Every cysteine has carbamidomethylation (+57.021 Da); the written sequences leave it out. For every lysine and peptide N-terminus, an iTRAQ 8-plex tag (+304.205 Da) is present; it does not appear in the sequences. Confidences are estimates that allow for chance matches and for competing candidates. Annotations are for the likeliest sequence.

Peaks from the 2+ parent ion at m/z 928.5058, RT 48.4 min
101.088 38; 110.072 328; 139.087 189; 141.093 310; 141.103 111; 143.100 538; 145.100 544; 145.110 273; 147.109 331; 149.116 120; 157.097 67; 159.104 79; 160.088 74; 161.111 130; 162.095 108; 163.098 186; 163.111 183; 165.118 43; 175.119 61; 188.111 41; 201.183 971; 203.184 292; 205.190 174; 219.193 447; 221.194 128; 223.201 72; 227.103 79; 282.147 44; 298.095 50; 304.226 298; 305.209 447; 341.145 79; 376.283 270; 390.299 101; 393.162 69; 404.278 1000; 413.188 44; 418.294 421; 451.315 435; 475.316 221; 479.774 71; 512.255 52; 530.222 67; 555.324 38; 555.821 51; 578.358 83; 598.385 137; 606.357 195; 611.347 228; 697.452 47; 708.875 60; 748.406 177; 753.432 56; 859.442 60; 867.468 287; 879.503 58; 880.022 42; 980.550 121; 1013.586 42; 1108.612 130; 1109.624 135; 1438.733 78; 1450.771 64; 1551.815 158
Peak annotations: 451.315: y1; 611.347: y2; 748.406: y3; 1438.733: y9; 418.294: b1; 475.316: b2; 606.357: b3; 753.432: b4; 867.468: b5; 980.550: b6; 1108.612: b7; 859.442: y4-NH3; 390.299: a1; 578.358: a3; 110.072: imm. H; 305.209: whole tag; 1109.624: b7 M+1
Ranking:
1. LGMFNIQHCK (high)
Mods: only the fixed ones; Calculated mass: 1855.0058 Da; Share of listed intensity explained: 30%; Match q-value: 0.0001; Protein match: Alpha-1-antitrypsin (SERPINA1, P01009); Location: 248-257; Organism: Homo sapiens; Residues the ladder does not order: none

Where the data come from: The sample derives from Homo sapiens. The sample: material: uterosacral ligament connective tissue. The peptides result from digestion with trypsin. Data were collected on Q Exactive.